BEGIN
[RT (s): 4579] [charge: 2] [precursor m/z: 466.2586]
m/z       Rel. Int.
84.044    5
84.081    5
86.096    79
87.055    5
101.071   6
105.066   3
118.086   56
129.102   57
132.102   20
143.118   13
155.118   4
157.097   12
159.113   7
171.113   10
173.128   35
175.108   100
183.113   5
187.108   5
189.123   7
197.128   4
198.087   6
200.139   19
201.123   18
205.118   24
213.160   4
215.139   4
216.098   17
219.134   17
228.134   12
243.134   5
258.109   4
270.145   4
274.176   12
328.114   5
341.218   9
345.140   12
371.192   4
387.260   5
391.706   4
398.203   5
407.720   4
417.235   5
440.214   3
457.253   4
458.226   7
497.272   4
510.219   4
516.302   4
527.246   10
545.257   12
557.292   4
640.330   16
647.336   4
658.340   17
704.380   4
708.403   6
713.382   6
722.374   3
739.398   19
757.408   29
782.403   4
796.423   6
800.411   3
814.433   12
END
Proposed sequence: SLSQELVGV (0.99)
Elemental formula: C40H70N10O15; Theoretical neutral mass: 930.5022 Da; Mass error: +0.5 ppm; Share of listed intensity explained: 66%; Protein: Zinc finger protein 318 (ZNF318, Q5VUA4); Position in protein: 334-342
Fragment matches: 84.044 Imm-E-H2O; 86.096 Imm-L/I; 101.071 Imm-Q; 118.086 y1; 157.097 y2-H2O; 173.128 a2; 175.108 y2; 183.113 b2-H2O; 198.087 SQ-H2O internal; 201.123 b2; 213.160 LV internal; 215.139 EL-CO internal; 216.098 SQ internal; 243.134 EL internal; 258.109 QE internal; 270.145 b3-H2O; 274.176 y3; 345.140 SQE internal; 371.192 QEL internal; 387.260 y4; 398.203 b4-H2O; 457.253 prec-H2O++; 458.226 LSQE internal; 516.302 y5; 527.246 b5-H2O; 545.257 b5; 640.330 b6-H2O; 658.340 b6; 713.382 y7-H2O; 739.398 b7-H2O; 757.408 b7; 796.423 b8-H2O; 814.433 b8

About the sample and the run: The sample is from Homo sapiens. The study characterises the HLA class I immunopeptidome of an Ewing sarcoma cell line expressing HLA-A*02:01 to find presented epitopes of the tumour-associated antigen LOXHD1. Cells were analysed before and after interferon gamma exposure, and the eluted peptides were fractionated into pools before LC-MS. The sample: run type: fraction series; strain: SK-N-MC expressing HLA-A*02:01; material: cells; health: Ewing sarcoma; treatment: interferon gamma; dose: 100 IU/mL; time: 24 h; extract: HLA class I peptides (bb7.2 immunoprecipitation); fraction: 1. Enzyme field: none; sample not digested. The peptide ions were fragmented by HCD; the mass spectrometer was Orbitrap Fusion.